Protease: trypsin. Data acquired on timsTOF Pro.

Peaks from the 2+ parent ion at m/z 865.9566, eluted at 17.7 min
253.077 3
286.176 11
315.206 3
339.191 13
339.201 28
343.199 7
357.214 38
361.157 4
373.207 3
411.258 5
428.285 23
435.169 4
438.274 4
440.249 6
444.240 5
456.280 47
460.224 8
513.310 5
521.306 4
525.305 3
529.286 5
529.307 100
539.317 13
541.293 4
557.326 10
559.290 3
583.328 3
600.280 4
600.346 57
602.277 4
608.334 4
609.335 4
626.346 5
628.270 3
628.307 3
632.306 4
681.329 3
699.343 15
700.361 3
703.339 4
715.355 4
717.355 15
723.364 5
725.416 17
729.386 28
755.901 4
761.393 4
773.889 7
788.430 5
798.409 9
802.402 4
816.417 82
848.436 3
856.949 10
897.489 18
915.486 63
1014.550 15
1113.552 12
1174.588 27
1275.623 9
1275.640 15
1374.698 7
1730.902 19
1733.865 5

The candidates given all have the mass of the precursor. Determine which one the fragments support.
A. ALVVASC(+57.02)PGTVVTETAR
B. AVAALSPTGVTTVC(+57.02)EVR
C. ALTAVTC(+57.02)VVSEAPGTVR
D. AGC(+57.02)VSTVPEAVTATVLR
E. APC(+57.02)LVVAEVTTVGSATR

Choice C, ALTAVTC(+57.02)VVSEAPGTVR. How many b and y ions match? 2 for A, 1 for B, 16 for C, 0 for D and 0 for E.

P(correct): 99%
Ion assignments: 286.176: b3 | 339.201: b4-H2O | 357.214: b4 | 373.207: int(TAVT) | 428.285: a5 | 438.274: b5-H2O | 456.280: b5 | 460.224: int(VTC(+57.02)V) | 529.307: y5 | 539.317: b6-H2O | 557.326: b6 | 583.328: y6-NH3 | 600.346: y6 | 699.343: b7-H2O | 717.355: b7 | 723.364: y14^2 | 729.386: y7 | 773.889: y15^2 | 788.430: a8 | 798.409: b8-H2O | 816.417: b8 | 856.949: prec-H2O^2 | 897.489: b9-H2O | 915.486: b9 | 1014.550: y10 | 1113.552: b11-H2O | 1174.588: y11 | 1275.640: y12 | 1374.698: y13 | 1730.902: prec